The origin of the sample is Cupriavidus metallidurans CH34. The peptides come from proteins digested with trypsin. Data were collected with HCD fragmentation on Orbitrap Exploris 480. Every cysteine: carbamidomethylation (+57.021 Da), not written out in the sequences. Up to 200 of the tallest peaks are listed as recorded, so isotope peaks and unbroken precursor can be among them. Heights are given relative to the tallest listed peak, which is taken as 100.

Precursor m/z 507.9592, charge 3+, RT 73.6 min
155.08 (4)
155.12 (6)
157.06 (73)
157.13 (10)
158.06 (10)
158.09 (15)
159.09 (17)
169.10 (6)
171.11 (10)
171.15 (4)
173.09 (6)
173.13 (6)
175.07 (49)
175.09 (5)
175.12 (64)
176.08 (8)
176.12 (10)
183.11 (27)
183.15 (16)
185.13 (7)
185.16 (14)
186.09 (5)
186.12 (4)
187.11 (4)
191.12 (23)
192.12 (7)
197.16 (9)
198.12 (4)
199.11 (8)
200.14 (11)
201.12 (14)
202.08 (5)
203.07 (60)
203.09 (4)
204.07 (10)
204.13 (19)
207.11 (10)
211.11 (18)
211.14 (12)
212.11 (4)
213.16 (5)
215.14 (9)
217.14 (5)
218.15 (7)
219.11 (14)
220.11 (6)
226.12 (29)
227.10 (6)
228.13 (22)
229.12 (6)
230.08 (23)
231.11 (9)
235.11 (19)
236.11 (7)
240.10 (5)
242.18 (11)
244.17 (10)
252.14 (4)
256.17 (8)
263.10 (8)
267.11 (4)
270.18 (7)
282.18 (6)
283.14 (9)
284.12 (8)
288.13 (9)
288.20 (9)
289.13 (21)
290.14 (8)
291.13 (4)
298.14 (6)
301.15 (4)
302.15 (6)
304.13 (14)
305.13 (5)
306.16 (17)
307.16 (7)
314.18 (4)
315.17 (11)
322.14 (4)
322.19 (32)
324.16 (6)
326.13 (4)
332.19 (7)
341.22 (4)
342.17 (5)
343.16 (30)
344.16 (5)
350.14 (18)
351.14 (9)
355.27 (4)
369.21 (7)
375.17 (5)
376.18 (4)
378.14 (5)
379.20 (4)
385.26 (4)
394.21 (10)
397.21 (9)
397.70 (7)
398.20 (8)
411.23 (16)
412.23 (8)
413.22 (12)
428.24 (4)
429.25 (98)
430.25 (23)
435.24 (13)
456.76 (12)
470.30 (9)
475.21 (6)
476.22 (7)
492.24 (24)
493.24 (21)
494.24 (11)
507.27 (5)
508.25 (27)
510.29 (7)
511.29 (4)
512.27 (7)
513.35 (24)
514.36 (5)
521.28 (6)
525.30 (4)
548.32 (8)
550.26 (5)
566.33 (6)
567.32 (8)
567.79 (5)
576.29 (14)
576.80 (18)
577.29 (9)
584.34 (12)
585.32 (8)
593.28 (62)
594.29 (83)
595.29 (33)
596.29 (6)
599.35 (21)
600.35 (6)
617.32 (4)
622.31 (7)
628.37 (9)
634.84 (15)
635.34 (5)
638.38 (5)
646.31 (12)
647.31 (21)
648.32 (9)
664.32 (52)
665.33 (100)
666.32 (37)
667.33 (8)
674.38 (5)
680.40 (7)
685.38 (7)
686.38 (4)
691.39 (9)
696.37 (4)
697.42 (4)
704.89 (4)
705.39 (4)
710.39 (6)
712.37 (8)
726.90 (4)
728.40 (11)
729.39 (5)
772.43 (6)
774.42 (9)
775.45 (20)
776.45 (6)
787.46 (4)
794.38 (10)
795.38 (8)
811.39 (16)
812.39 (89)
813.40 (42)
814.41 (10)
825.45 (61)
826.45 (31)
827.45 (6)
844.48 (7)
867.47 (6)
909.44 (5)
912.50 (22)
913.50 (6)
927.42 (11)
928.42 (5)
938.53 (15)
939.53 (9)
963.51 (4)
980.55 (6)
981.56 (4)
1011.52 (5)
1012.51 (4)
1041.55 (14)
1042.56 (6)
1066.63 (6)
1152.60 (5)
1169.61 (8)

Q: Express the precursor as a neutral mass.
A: Subtract 1.00728 from the m/z and multiply the result by 3: 1520.856 Da.

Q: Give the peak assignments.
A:
y2 +GK 204.13
y3 +Q 332.19
y4 +P 429.25
y6 +GL 599.35
y7 +E 728.40
y8 +P 825.45
y8 2+ 413.22
y9 +L 938.53
y10 +K 1066.63
y13 2+ +NDI 704.89
b2 +LN 228.13
b3 +D 343.16
b5 +IK 584.34
b6 +L 697.42
b9 +PEG 980.55
y2-H2O 186.12
y2-NH3 187.11
y3-H2O 314.18
y5-NH3 525.30
b2-NH3 211.11
b3-NH3 326.13
b5-H2O 566.33
b5-NH3 567.32
b6-NH3 680.40
b9-NH3 963.51
a2 200.14
a3 315.17
b3 isotope 344.16
y4 isotope 430.25
y6 isotope 600.35
y13 2+ isotope 705.39
y7 isotope 729.39
y8 isotope 826.45
y8 2nd isotope 827.45
y9 isotope 939.53

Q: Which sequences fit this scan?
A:
- LNDIKLPEGLPQGK (prob. 99%)
Another precursor seems to contribute: SDFATWMR/2 at m/z 507.23, with y1 175.12, b2 203.07, y2 306.16, b3 350.14, y3 492.24, y4 593.28, y5 664.32, y6 811.39